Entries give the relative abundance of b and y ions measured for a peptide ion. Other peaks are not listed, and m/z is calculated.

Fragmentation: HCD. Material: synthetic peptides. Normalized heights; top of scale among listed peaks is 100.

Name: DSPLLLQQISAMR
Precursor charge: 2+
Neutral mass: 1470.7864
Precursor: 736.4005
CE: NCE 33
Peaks
{175.119, 14} <y1>
{203.066, 3} <b2>
{300.119, 17} <b3>
{306.159, 6} <y2>
{377.197, 13} <y3>
{413.203, 38} <b4>
{464.229, 30} <y4>
{526.287, 24} <b5>
{577.313, 20} <y5>
{635.371, 35} <y11(2+)>
{639.371, 8} <b6>
{705.371, 35} <y6>
{833.430, 81} <y7>
{895.488, 3} <b8>
{946.514, 100} <y8>
{1008.572, 1} <b9>
{1059.598, 56} <y9>
{1172.682, 12} <y10>
{1269.735, 5} <y11>

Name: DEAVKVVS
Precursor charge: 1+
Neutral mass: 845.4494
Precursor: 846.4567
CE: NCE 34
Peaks
{245.077, 35} <b2>
{316.114, 100} <b3>
{415.182, 39} <b4>
{432.282, 16} <y4>
{531.350, 2} <y5>
{543.277, 6} <b5>
{642.346, 47} <b6>
{741.414, 12} <b7>

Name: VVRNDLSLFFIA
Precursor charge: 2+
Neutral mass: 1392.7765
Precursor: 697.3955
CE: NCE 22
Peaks
{203.139, 24} <y2>
{350.207, 11} <y3>
{355.245, 1} <b3>
{449.261, 4} <b8(2+)>
{497.276, 6} <y4>
{522.795, 51} <b9(2+)>
{584.315, 2} <b5>
{596.330, 100} <b10(2+)>
{610.360, 1} <y5>
{652.872, 45} <b11(2+)>
{697.399, 19} <b6>
{784.431, 5} <b7>
{897.515, 23} <b8>
{1044.584, 58} <b9>
{1191.652, 81} <b10>

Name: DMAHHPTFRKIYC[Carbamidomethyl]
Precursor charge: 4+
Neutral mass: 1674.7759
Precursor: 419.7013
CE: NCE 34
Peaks
{179.048, 100} <y1>
{247.075, 10} <b2>
{296.618, 2} <b5(2+)>
{342.112, 19} <y2>
{362.192, 12} <y8(3+)>
{407.878, 7} <y9(3+)>
{443.734, 3} <y6(2+)>
{453.564, 32} <y10(3+)>
{455.171, 6} <b4>
{477.243, 27} <y11(3+)>
{494.258, 14} <y7(2+)>
{520.924, 4} <y12(3+)>
{542.784, 63} <y8(2+)>
{583.291, 2} <y4>
{592.230, 3} <b5>
{611.313, 43} <y9(2+)>
{679.843, 3} <y10(2+)>
{886.460, 4} <y6>
{987.508, 6} <y7>
{1084.561, 11} <y8>

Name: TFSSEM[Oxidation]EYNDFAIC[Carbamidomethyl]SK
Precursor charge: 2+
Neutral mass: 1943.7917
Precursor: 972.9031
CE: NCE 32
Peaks
{147.113, 9} <y1>
{234.145, 25} <y2>
{249.123, 32} <b2>
{336.155, 7} <b3>
{394.175, 100} <y3>
{507.260, 39} <y4>
{552.230, 3} <b5>
{578.297, 33} <y5>
{725.365, 25} <y6>
{840.392, 20} <y7>
{954.435, 38} <y8>
{1117.498, 35} <y9>
{1246.541, 20} <y10>
{1393.576, 9} <y11>
{1696.683, 3} <y14>

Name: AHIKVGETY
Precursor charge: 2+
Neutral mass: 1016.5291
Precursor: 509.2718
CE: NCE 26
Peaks
{182.081, 26} <y1>
{209.103, 99} <b2>
{283.129, 31} <y2>
{322.187, 27} <b3>
{368.211, 3} <b7(2+)>
{418.735, 30} <b8(2+)>
{450.282, 4} <b4>
{473.753, 68} <y8(2+)>
{549.351, 6} <b5>
{568.261, 6} <y5>
{606.372, 3} <b6>
{696.356, 35} <y6>
{735.415, 23} <b7>
{809.440, 100} <y7>
{836.462, 16} <b8>
{946.499, 1} <y8>

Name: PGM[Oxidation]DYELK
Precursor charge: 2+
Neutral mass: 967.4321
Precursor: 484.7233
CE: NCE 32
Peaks
{147.113, 100} <y1>
{155.081, 46} <b2>
{260.197, 87} <y2>
{302.117, 24} <b3>
{389.239, 11} <y3>
{407.686, 2} <y6(2+)>
{417.144, 40} <b4>
{552.303, 34} <y4>
{580.207, 14} <b5>
{667.330, 24} <y5>
{709.250, 33} <b6>
{814.365, 17} <y6>
{822.334, 5} <b7>
{871.387, 77} <y7>

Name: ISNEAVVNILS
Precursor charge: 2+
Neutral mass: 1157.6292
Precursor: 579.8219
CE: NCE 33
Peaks
{106.050, 28} <y1>
{201.123, 29} <b2>
{219.134, 59} <y2>
{315.166, 12} <b3>
{444.209, 14} <b4>
{515.246, 34} <b5>
{614.314, 73} <b6>
{713.383, 32} <b7>
{827.426, 100} <b8>
{940.510, 43} <b9>

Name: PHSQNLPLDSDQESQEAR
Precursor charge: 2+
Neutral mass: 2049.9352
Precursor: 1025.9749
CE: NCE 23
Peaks
{175.119, 3} <y1>
{235.119, 30} <b2>
{246.156, 9} <y2>
{450.210, 5} <b4>
{564.253, 14} <b5>
{590.289, 14} <y5>
{677.337, 100} <b6>
{719.332, 3} <y6>
{847.390, 31} <y7>
{887.473, 13} <b8>
{908.919, 26} <y16(2+)>
{962.417, 4} <y8>
{977.448, 24} <y17(2+)>
{1002.500, 56} <b9>
{1049.449, 70} <y9>
{1164.476, 10} <y10>
{1204.559, 27} <b11>
{1374.613, 88} <y12>
{1461.661, 4} <b13>
{1487.697, 5} <y13>
{1816.831, 4} <y16>

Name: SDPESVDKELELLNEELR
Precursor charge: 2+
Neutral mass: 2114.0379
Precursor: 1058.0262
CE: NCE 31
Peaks
{175.119, 8} <y1>
{203.066, 1} <b2>
{288.203, 15} <y2>
{300.119, 3} <b3>
{417.246, 8} <y3>
{429.162, 7} <b4>
{516.194, 9} <b5>
{546.288, 5} <y4>
{615.262, 4} <b6>
{660.331, 15} <y5>
{693.385, 4} <y11(2+)>
{730.289, 2} <b7>
{750.899, 2} <y12(2+)>
{773.415, 17} <y6>
{785.386, 6} <b14(2+)>
{843.949, 13} <y14(2+)>
{858.384, 2} <b8>
{886.499, 22} <y7>
{908.470, 2} <y15(2+)>
{956.997, 100} <y16(2+)>
{987.427, 9} <b9>
{1015.542, 26} <y8>
{1100.511, 3} <b10>
{1128.626, 37} <y9>
{1229.553, 4} <b11>
{1257.668, 33} <y10>
{1385.763, 20} <y11>
{1500.790, 32} <y12>
{1599.859, 7} <y13>
{1686.891, 6} <y14>
{1815.933, 2} <y15>

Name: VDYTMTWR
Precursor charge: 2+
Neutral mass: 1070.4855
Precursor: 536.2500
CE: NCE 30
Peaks
{175.119, 10} <y1>
{215.103, 43} <b2>
{361.198, 8} <y2>
{378.166, 6} <b3>
{429.202, 3} <y6(2+)>
{462.246, 27} <y3>
{479.214, 4} <b4>
{593.286, 64} <y4>
{694.334, 80} <y5>
{857.397, 100} <y6>
{972.424, 70} <y7>

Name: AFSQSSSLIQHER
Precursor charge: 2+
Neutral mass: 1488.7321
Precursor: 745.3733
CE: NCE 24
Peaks
{175.119, 12} <y1>
{219.113, 20} <b2>
{304.162, 9} <y2>
{306.145, 4} <b3>
{434.203, 4} <b4>
{441.220, 22} <y3>
{521.235, 8} <b5>
{528.775, 5} <y9(2+)>
{569.279, 40} <y4>
{592.805, 17} <y10(2+)>
{608.267, 2} <b6>
{636.321, 100} <y11(2+)>
{682.363, 24} <y5>
{695.299, 4} <b7>
{709.855, 17} <y12(2+)>
{795.447, 13} <y6>
{808.384, 5} <b8>
{882.479, 22} <y7>
{921.468, 6} <b9>
{969.511, 34} <y8>
{1049.526, 4} <b10>
{1056.543, 49} <y9>
{1184.602, 8} <y10>
{1186.585, 6} <b11>
{1271.634, 22} <y11>
{1315.628, 9} <b12>

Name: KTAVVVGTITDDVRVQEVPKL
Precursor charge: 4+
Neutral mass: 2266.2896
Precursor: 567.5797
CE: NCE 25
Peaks
{132.102, 12} <y1>
{299.700, 3} <b6(2+)>
{328.211, 3} <b7(2+)>
{357.250, 9} <y3>
{378.734, 7} <b8(2+)>
{400.255, 6} <b4>
{456.318, 2} <y4>
{466.924, 10} <y12(3+)>
{484.798, 2} <y8(2+)>
{485.800, 4} <b10(2+)>
{499.324, 27} <b5>
{504.619, 8} <y13(3+)>
{534.332, 17} <y9(2+)>
{538.302, 2} <y14(3+)>
{557.309, 3} <y15(3+)>
{561.653, 6} <b16(3+)>
{590.332, 1} <y16(3+)>
{591.846, 12} <y10(2+)>
{598.392, 10} <b6>
{649.359, 30} <y11(2+)>
{650.361, 6} <b13(2+)>
{655.414, 7} <b7>
{670.041, 1} <b19(3+)>
{699.883, 100} <y12(2+)>
{713.419, 2} <y6>
{756.461, 27} <b8>
{806.949, 5} <y14(2+)>
{835.460, 18} <y15(2+)>
{869.545, 4} <b9>
{884.994, 2} <y16(2+)>